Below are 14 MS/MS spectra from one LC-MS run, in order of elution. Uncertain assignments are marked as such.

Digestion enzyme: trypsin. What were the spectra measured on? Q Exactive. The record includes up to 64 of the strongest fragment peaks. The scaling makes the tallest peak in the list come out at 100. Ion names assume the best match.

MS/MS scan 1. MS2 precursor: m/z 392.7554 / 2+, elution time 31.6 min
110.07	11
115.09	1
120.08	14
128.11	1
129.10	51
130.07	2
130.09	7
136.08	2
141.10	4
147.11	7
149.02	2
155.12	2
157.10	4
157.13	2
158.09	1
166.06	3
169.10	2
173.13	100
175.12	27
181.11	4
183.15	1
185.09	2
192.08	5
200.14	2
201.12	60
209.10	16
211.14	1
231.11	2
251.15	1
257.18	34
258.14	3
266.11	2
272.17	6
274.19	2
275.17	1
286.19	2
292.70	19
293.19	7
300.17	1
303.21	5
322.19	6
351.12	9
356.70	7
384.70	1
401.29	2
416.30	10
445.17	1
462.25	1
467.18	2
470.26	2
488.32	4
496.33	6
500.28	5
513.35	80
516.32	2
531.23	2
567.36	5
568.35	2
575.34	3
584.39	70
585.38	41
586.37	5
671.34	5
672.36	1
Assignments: 141.10 -> internal-AP-CO, 158.09 -> y1-NH3, 169.10 -> internal-AP, 173.13 -> a2, 175.12 -> y1, 183.15 -> internal-PL-CO, 201.12 -> b2, 211.14 -> internal-PL, 257.18 -> y4 2+, 286.19 -> y2-NH3, 292.70 -> y5 2+, 303.21 -> y2, 416.30 -> y3, 496.33 -> y4-NH3, 513.35 -> y4, 567.36 -> y5-NH3, 584.39 -> y5
What it could be:
#1 SLAPLKR (fairly high, 85%)
#2 another sequence or form (very low, 15%)
Intensity explained: 62%
Residues the ladder does not order: S1-L2

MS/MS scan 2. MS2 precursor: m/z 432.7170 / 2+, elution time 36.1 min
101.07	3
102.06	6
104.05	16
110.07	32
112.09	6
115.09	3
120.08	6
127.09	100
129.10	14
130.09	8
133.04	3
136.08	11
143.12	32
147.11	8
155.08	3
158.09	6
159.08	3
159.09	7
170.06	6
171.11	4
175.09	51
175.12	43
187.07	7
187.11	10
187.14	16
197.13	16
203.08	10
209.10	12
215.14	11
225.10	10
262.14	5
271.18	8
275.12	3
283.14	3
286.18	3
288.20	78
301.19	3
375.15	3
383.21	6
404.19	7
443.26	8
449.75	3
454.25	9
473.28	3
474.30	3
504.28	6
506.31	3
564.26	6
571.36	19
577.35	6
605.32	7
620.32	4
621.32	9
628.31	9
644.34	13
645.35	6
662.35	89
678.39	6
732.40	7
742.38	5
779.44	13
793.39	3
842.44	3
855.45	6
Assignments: 104.05 -> imm(M), 112.09 -> imm(R-NH3), 158.09 -> y1-NH3, 175.09 -> a2, 175.12 -> y1, 203.08 -> b2, 271.18 -> y2-NH3, 288.20 -> y2, 375.15 -> internal-GTTD, 504.28 -> y4, 605.32 -> y5, 644.34 -> y6-H2O, 662.35 -> y6, 793.39 -> y7
What it could be:
#1 AMGTTDIR (fairly high, 95%)
Intensity explained: 41%
Residues the ladder does not order: T5-D6
Likely co-fragmented peptide: AVAHHTTAAFIR, 3+, precursor 432.24. Ions: 171.11 -> b2, 506.31 -> y4, 577.35 -> y5, 678.39 -> y6, 779.44 -> y7

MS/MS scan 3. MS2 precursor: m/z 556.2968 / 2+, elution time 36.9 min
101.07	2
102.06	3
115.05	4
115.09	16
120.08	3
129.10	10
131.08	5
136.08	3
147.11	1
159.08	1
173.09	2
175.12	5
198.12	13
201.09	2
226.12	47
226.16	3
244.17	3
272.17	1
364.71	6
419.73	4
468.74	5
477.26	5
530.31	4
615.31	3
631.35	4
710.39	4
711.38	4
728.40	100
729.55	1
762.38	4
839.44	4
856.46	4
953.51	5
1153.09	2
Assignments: 101.07 -> imm(Q), 131.08 -> a2, 159.08 -> b2, 175.12 -> y1, 198.12 -> internal-PQ-CO, 226.12 -> internal-PQ, 364.71 -> y7 2+, 419.73 -> y8-H2O 2+, 468.74 -> y9-NH3 2+, 477.26 -> y9 2+, 530.31 -> y5, 631.35 -> y6, 710.39 -> y7-H2O, 711.38 -> y7-NH3, 728.40 -> y7, 839.44 -> y8-NH3, 856.46 -> y8, 953.51 -> y9
What it could be:
#1 SAPQPTGANIR (high, 99%)
Intensity explained: 78%
Protein: Metacaspase (SHCRBa_190_D01_R_300, A0A059Q2Q7)
Residues the ladder does not order: S1-A2, G7-I10

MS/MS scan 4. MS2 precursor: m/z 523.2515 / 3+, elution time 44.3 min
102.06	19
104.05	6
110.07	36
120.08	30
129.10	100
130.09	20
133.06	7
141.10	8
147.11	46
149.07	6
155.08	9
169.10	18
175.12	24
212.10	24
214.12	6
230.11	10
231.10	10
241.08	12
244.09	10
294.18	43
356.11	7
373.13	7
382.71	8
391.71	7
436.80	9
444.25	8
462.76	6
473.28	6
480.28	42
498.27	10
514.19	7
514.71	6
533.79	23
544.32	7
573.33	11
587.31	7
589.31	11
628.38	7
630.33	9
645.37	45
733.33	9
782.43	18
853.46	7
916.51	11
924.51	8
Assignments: 102.06 -> a1, 110.07 -> imm(H), 175.12 -> y1, 214.12 -> internal-AAA, 231.10 -> a2, 241.08 -> b2-H2O, 356.11 -> b3-H2O, 373.13 -> internal-EDQ, 382.71 -> y7-H2O 2+, 391.71 -> y7 2+, 462.76 -> y9 2+, 473.28 -> y4, 498.27 -> y10 2+, 533.79 -> y11 2+, 544.32 -> y5, 589.31 -> y12-NH3 2+, 645.37 -> y6, 782.43 -> y7, 853.46 -> y8, 924.51 -> y9
What it could be:
#1 EEDQAAAAHTALQGR (high, 99%)
Intensity explained: 38%
Residues the ladder does not order: E1-Q4, L12-G14

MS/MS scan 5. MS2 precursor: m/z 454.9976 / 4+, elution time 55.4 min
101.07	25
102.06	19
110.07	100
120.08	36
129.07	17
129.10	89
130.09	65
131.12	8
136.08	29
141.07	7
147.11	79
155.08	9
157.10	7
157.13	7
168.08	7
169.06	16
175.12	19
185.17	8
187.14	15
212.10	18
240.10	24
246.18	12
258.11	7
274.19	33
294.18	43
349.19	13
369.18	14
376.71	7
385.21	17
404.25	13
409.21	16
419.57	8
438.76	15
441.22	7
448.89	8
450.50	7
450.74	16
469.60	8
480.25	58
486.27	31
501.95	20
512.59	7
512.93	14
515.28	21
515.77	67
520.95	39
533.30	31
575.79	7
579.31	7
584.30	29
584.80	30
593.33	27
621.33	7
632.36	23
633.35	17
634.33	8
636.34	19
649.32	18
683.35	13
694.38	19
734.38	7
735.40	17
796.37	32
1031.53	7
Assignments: 101.07 -> a1, 102.06 -> imm(E), 110.07 -> imm(H), 129.07 -> internal-GA, 129.10 -> y1-H2O, 130.09 -> y1-NH3, 147.11 -> y1, 155.08 -> internal-GP, 157.10 -> internal-GV, 168.08 -> b2-H2O, 169.06 -> b2-NH3, 240.10 -> b3-NH3, 246.18 -> y2, 369.18 -> internal-PGVD, 385.21 -> y7 2+, 404.25 -> y4, 450.50 -> parent-H2O 4+, 450.74 -> parent-NH3 4+, 469.60 -> y13 3+, 501.95 -> y14 3+, 515.28 -> y5-H2O, 515.77 -> b11-H2O 2+, 520.95 -> y15 3+, 533.30 -> y5, 584.30 -> b12-H2O 2+, 584.80 -> b12-NH3 2+, 632.36 -> y6, 634.33 -> b13-NH3 2+, 1031.53 -> b11-NH3
What it could be:
#1 QGAGPLRPGVDHVEGTVK (high, 99%)
Intensity explained: 57%
Residues the ladder does not order: Q1-A3, L6-D11, G15-T16

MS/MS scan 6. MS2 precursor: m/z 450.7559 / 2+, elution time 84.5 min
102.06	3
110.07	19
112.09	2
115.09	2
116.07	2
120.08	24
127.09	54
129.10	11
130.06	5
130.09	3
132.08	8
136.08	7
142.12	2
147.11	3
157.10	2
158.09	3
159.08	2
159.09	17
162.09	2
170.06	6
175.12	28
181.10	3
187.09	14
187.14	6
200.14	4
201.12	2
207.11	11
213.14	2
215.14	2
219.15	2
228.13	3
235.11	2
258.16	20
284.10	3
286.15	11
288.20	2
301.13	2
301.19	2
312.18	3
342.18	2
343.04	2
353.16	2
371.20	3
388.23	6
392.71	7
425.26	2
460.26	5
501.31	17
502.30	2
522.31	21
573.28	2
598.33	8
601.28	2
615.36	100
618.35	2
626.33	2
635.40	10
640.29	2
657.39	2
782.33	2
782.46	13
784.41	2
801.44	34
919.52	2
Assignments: 112.09 -> imm(R-NH3), 158.09 -> y1-NH3, 159.09 -> imm(W), 175.12 -> y1, 200.14 -> internal-NI-CO, 228.13 -> internal-NI, 258.16 -> a2, 286.15 -> b2, 301.13 -> internal-WN, 342.18 -> internal-NIN, 371.20 -> y3-NH3, 388.23 -> y3, 392.71 -> y6-NH3 2+, 501.31 -> y4, 598.33 -> y5-NH3, 615.36 -> y5, 784.41 -> y6-NH3, 801.44 -> y6
What it could be:
#1 VWNINVR (fairly high, 90%)
Intensity explained: 49%
Residues the ladder does not order: N5-V6

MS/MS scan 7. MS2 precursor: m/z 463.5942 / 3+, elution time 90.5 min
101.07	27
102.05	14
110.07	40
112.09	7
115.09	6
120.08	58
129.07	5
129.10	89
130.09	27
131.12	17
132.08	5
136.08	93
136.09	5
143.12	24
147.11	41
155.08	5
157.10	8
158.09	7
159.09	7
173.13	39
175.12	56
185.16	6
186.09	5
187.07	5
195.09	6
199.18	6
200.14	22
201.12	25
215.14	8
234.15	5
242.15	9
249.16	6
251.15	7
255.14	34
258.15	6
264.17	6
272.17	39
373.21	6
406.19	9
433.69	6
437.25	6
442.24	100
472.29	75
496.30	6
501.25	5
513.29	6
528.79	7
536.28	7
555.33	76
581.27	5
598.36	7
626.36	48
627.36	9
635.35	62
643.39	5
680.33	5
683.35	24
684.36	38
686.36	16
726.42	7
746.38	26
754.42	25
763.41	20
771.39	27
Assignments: 101.07 -> imm(Q), 112.09 -> imm(R-NH3), 136.08 -> imm(Y), 158.09 -> y1-NH3, 173.13 -> internal-SL-CO, 175.12 -> y1, 201.12 -> internal-SL, 255.14 -> y2-NH3, 272.17 -> y2, 373.21 -> y6-H2O 2+, 442.24 -> b4, 472.29 -> y4, 555.33 -> b5, 626.36 -> b6, 635.35 -> y5, 726.42 -> a7, 746.38 -> y6-NH3, 754.42 -> b7, 763.41 -> y6
What it could be:
#1 ARVDIAQYSLPR (fairly high, 95%)
Intensity explained: 55%
Residues the ladder does not order: A1-D4, S9-L10

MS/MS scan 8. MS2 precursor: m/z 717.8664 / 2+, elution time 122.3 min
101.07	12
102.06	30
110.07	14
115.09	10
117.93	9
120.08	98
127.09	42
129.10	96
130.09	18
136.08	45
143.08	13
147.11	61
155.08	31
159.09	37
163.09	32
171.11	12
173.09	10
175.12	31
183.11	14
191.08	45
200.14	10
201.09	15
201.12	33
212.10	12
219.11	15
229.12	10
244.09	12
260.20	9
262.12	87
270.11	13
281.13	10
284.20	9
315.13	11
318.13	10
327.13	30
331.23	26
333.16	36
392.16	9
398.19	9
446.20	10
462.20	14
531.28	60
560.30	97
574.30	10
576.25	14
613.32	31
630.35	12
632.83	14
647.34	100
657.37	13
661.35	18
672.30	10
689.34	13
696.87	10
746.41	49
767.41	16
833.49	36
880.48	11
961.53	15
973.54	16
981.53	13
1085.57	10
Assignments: none made
What it could be: not identified

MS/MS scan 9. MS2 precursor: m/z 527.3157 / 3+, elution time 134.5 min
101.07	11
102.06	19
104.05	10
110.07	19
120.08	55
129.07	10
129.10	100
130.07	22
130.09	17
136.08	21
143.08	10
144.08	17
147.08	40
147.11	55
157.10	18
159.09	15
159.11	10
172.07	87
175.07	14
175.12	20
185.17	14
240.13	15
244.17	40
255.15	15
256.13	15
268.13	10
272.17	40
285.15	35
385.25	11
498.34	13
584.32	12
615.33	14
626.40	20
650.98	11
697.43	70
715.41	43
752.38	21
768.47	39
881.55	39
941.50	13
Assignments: none made
What it could be: unassigned

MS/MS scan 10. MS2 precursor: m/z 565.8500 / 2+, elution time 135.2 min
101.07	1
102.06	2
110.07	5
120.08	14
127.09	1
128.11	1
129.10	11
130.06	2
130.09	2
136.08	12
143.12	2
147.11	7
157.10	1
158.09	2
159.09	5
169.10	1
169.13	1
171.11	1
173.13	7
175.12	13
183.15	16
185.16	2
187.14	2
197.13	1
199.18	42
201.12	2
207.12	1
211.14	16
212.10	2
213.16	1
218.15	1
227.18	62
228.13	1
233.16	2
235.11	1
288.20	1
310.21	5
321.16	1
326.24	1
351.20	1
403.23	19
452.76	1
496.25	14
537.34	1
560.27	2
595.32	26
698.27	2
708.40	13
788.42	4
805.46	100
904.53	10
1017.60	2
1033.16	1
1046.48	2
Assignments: 129.10 -> y1-H2O, 130.09 -> y1-NH3, 136.08 -> imm(Y), 147.11 -> y1, 185.16 -> internal-IV-CO, 199.18 -> a2, 213.16 -> internal-IV, 227.18 -> b2, 326.24 -> b3, 403.23 -> y7 2+, 452.76 -> y8 2+, 788.42 -> y7-NH3, 805.46 -> y7, 904.53 -> y8, 1017.60 -> y9
What it could be:
#1 LIVYPKGNVK (low, 45%)
#2 LIVPYKGNVK (very low, 5%)
#3 another sequence or form (low, 50%)
These differ by one swap of neighbours.

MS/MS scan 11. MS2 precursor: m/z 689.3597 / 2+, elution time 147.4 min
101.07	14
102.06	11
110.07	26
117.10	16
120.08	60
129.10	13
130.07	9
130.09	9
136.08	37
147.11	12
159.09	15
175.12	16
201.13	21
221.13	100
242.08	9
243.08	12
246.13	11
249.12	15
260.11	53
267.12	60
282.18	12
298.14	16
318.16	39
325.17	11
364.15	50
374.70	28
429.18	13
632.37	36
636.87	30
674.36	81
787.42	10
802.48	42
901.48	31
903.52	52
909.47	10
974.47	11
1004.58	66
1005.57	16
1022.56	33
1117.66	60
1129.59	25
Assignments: 102.06 -> imm(E), 120.08 -> imm(F), 129.10 -> y1-H2O, 130.09 -> y1-NH3, 147.11 -> y1, 221.13 -> a2, 249.12 -> b2, 298.14 -> internal-PAE, 364.15 -> b3, 429.18 -> internal-PAEM, 674.36 -> y6, 901.48 -> y8, 1129.59 -> y10
What it could be:
#1 TFDINLPAEMVK (medium, 70%)
#2 another sequence or form (very low, 30%)
Likely co-fragmented peptide: VC[+57.0215]LTTGLGSLLSR, 2+, precursor 688.88. Ions: 175.12 -> y1, 260.11 -> b2, 632.37 -> y6, 802.48 -> y8, 903.52 -> y9, 1117.66 -> y11

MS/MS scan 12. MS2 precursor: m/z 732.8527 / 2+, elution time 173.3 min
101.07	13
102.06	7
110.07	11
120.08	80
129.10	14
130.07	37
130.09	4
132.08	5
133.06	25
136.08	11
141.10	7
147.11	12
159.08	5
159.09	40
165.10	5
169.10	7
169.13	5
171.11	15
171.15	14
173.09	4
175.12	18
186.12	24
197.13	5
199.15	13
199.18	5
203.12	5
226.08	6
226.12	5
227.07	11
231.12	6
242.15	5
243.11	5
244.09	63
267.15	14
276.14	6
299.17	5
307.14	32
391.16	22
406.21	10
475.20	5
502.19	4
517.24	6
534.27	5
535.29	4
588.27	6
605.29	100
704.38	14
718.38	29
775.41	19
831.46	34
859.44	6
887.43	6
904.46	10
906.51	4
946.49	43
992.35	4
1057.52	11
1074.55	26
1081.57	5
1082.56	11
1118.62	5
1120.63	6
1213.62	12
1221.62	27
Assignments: 101.07 -> imm(Q), 120.08 -> imm(F), 141.10 -> internal-PA-CO, 169.10 -> internal-PA, 175.12 -> y1, 226.08 -> b2-H2O, 227.07 -> b2-NH3, 244.09 -> b2, 276.14 -> internal-QF, 391.16 -> b3, 502.19 -> b4-NH3, 588.27 -> y5-NH3, 605.29 -> y5, 718.38 -> y6, 831.46 -> y7, 946.49 -> y8, 1057.52 -> y9-NH3, 1074.55 -> y9, 1221.62 -> y10
What it could be:
#1 DQFQDLLPAMMR (high, 99%)
Intensity explained: 52%
Residues the ladder does not order: D1-Q2, P8-M11

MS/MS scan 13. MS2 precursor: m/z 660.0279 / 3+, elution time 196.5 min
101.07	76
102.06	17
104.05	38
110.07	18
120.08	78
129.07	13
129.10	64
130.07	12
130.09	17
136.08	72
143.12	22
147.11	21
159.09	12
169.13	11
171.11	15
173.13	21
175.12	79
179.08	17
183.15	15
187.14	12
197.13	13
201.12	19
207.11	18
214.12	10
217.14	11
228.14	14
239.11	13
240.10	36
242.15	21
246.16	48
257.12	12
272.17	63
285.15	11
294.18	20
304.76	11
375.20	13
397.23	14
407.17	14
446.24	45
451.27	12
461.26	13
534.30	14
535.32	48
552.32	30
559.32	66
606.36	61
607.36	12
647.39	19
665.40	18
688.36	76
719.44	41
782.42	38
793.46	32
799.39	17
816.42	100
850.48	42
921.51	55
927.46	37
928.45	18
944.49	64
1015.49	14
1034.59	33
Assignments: 102.06 -> imm(E), 104.05 -> imm(M), 120.08 -> imm(F), 129.10 -> y1-H2O, 130.09 -> y1-NH3, 143.12 -> a2, 147.11 -> y1, 171.11 -> b2, 214.12 -> internal-GVG, 228.14 -> b3, 242.15 -> internal-LAG, 294.18 -> y2, 535.32 -> y5, 606.36 -> y6, 719.44 -> y7, 850.48 -> y8, 944.49 -> b11, 1015.49 -> b12, 1034.59 -> y10
What it could be:
#1 AVGVGTVGSSEAIMLAGLAFK (high, 99%)
Intensity explained: 34%
Protein: Glutamate decarboxylase (SHCRBa_029_J02_F_50, A0A059Q152)
Residues the ladder does not order: A1-V2, V4-E11, G17-A19

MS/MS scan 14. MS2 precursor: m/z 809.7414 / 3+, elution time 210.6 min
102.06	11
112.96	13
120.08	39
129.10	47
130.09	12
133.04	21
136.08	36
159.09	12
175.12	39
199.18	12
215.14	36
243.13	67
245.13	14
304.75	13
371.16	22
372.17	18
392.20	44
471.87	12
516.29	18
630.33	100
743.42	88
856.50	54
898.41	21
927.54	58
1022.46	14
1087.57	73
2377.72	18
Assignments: 102.06 -> imm(E), 133.04 -> imm(C(cam)), 175.12 -> y1, 215.14 -> a2, 243.13 -> b2, 371.16 -> internal-PASD, 372.17 -> b3, 516.29 -> y4, 630.33 -> y5, 743.42 -> y6, 856.50 -> y7, 898.41 -> b9, 927.54 -> y8, 1087.57 -> y9
What it could be:
#1 LEEPASDVGLESLC[+57.0215]ALINNNLR (fairly high, 90%)
Intensity explained: 69%
Residues the ladder does not order: L1-E2, P4-G9, L10-L13, N19-L21